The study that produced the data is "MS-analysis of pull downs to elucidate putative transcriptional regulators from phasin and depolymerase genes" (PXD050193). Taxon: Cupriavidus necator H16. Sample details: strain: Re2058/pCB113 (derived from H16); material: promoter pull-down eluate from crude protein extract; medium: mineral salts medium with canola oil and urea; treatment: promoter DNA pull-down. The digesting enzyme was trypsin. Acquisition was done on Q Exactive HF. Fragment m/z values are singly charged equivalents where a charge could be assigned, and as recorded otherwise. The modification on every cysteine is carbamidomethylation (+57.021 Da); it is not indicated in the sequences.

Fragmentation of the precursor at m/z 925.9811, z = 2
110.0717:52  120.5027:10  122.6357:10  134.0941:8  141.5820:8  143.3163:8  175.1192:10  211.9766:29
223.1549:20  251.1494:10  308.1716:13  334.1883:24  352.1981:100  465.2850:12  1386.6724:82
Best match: ITHIPTGIVVQCQNDR
Match probability: 60%
Annotated peaks:
- imm(H), 110.0717
- y1, 175.1192
- internal HI-CO, 223.1549
- internal HI, 251.1494
- b3-H2O, 334.1883
- b3, 352.1981
- b4, 465.2850
- y12, 1386.6724